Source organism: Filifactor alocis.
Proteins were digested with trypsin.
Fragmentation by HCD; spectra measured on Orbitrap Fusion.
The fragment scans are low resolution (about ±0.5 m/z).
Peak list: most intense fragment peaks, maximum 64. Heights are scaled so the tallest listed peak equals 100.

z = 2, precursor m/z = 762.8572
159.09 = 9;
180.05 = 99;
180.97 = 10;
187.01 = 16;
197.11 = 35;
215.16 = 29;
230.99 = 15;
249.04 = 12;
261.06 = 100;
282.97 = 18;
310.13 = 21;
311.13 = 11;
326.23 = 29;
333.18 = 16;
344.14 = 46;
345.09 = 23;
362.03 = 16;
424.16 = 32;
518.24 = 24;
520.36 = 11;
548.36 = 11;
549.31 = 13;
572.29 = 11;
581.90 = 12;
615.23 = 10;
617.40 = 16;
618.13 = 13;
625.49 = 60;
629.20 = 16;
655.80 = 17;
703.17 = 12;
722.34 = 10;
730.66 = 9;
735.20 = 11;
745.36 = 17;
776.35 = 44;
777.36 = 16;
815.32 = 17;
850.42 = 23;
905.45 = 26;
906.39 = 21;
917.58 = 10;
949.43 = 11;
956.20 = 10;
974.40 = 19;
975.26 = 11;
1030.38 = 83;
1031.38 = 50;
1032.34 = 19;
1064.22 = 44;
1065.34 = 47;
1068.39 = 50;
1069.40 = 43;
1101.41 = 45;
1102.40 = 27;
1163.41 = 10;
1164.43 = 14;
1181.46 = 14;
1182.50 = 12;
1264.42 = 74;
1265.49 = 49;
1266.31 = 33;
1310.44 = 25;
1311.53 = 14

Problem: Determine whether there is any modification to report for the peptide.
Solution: Yes, it bears oxidation on M2.

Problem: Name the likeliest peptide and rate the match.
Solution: IM[+15.9949]YAGGTGEGYVYK (confident, 99%)

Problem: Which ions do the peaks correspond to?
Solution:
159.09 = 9 [?];
180.05 = 99 [?];
180.97 = 10 [?];
187.01 = 16 [?];
197.11 = 35 [?];
215.16 = 29 [?];
230.99 = 15 [?];
249.04 = 12 [?];
261.06 = 100 [b2];
282.97 = 18 [?];
310.13 = 21 [y2];
311.13 = 11 [?];
326.23 = 29 [?];
333.18 = 16 [?];
344.14 = 46 [?];
345.09 = 23 [?];
362.03 = 16 [?];
424.16 = 32 [b3];
518.24 = 24 [?];
520.36 = 11 [?];
548.36 = 11 [?];
549.31 = 13 [?];
572.29 = 11 [y4];
581.90 = 12 [?];
615.23 = 10 [?];
617.40 = 16 [?];
618.13 = 13 [?];
625.49 = 60 [?];
629.20 = 16 [y5];
655.80 = 17 [?];
703.17 = 12 [?];
722.34 = 10 [?];
730.66 = 9 [?];
735.20 = 11 [?];
745.36 = 17 [?];
776.35 = 44 [?];
777.36 = 16 [?];
815.32 = 17 [y7];
850.42 = 23 [?];
905.45 = 26 [?];
906.39 = 21 [?];
917.58 = 10 [?];
949.43 = 11 [?];
956.20 = 10 [?];
974.40 = 19 [?];
975.26 = 11 [?];
1030.38 = 83 [y10];
1031.38 = 50 [y10 13C];
1032.34 = 19 [?];
1064.22 = 44 [?];
1065.34 = 47 [?];
1068.39 = 50 [?];
1069.40 = 43 [?];
1101.41 = 45 [y11];
1102.40 = 27 [y11 13C];
1163.41 = 10 [?];
1164.43 = 14 [?];
1181.46 = 14 [?];
1182.50 = 12 [?];
1264.42 = 74 [y12];
1265.49 = 49 [y12 13C];
1266.31 = 33 [?];
1310.44 = 25 [?];
1311.53 = 14 [?]

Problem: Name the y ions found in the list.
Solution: y2, y4, y5, y7, y10, y11 and y12.

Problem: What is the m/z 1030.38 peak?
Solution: m/z: 1030.38 | Ion: y10 | Description: the last 10 residues (GGTGEGYVYK), charge 1+

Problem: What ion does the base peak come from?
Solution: The signal at m/z 261.06 corresponds to b2, namely the first 2 residues (IM), charge 1+.